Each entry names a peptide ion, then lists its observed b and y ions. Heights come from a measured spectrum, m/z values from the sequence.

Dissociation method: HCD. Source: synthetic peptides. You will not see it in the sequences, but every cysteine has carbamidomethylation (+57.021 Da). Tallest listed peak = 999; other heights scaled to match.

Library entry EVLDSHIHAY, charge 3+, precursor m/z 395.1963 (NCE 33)
182.081 999 y1
229.118 300 b2
253.118 440 y2
320.664 330 y5++
364.180 410 y6++
390.177 719 y3
421.693 500 y7++
457.229 30 b4
478.235 240 y8++
503.261 210 y4
544.261 30 b5
640.320 110 y5
727.352 140 y6
842.379 170 y7

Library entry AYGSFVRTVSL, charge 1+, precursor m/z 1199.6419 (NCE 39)
235.108 999 b2
292.129 708 b3
379.161 436 b4
526.230 254 b5
575.351 164 y5
625.298 164 b6
781.399 472 b7
882.447 109 b8
981.515 73 b9
1068.547 218 b10

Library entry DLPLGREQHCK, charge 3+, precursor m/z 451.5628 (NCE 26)
229.118 60 b2
307.143 40 y2
457.717 90 y7++
514.259 140 y8++
562.785 999 y9++

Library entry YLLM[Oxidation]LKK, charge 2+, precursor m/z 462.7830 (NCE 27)
147.113 174 y1
275.208 70 y2
277.155 453 b2
324.709 81 y5++
381.251 139 y6++
388.292 81 y3
390.239 46 b3
535.327 163 y4
537.274 58 b4
648.411 999 y5
650.358 35 b5
761.495 221 y6
778.453 12 b6

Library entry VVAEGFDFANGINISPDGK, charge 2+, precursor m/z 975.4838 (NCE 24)
147.113 20 y1
199.144 260 b2
204.134 110 y2
270.181 140 b3
319.161 60 y3
399.224 110 b4
416.214 749 y4
456.245 60 b5
503.246 999 y5
603.314 110 b6
616.330 100 y6
718.341 130 b7
730.373 420 y7
776.376 20 y15++
840.897 160 y16++
843.457 80 y8
865.409 110 b8
876.415 420 y17++
900.479 300 y9
925.950 20 y18++
936.446 110 b9
1014.521 380 y10
1050.489 70 b10
1085.559 360 y11
1107.510 70 b11
1220.595 130 b12
1232.627 260 y12
1334.638 30 b13
1347.654 450 y13
1447.722 290 b14
1494.722 170 y14
1534.754 110 b15
1551.744 340 y15
1680.786 80 y16
1751.823 110 y17

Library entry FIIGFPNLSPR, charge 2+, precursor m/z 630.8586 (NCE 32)
175.119 10 y1
261.160 440 b2
272.172 50 y2
342.195 180 y6++
359.204 60 y3
374.244 20 b3
415.730 80 y7++
431.265 30 b4
472.288 20 y4
500.782 40 y9++
578.334 20 b5
586.331 50 y5
683.383 999 y6
830.452 170 y7
887.473 929 y8
1000.557 819 y9
1113.641 10 y10

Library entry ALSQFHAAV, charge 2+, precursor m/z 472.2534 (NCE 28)
118.086 100 y1
185.128 450 b2
189.123 50 y2
260.160 100 y3
272.160 80 b3
380.193 50 y7++
397.219 150 y4
436.735 30 y8++
544.288 180 y5
672.346 90 y6
684.346 40 b6
755.383 50 b7
759.378 999 y7
826.421 50 b8
872.462 40 y8

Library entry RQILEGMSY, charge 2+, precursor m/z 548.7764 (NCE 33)
182.081 999 y1
256.171 20 b4++
269.113 969 y2
285.167 40 b2
320.692 40 b5++
349.203 30 b6++
398.251 140 b3
400.154 20 y3
458.239 40 b8++
511.335 230 b4
640.378 410 b5
697.399 939 b6
828.440 979 b7
915.472 450 b8

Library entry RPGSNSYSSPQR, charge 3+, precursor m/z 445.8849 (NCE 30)
175.119 90 y1
200.619 130 y3++
244.135 30 y4++
254.161 30 b2
256.632 10 b5++
300.148 80 b6++
303.178 40 y2
311.183 10 b3
381.680 30 b7++
398.215 50 b4
400.230 430 y3
425.196 20 b8++
487.262 310 y4
512.258 210 b5
574.294 999 y5
599.290 549 b6
737.358 100 y6
762.353 80 b7
824.390 10 y7
849.385 20 b8
936.417 10 b9

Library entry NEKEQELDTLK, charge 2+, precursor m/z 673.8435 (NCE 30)
147.113 330 y1
260.197 180 y2
361.245 350 y3
372.188 190 b3
476.271 340 y4
501.230 100 b4
552.301 30 y9++
589.356 350 y5
616.822 100 y10++
629.289 40 b5
718.398 430 y6
758.332 20 b6
846.457 440 y7
871.416 20 b7
975.499 999 y8
986.443 30 b8
1087.490 20 b9
1200.574 20 b10

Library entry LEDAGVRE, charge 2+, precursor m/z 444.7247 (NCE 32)
243.134 160 b2
304.162 50 y2
358.161 60 b3
403.230 20 y3
460.251 200 y4
531.289 490 y5
646.315 999 y6
775.358 440 y7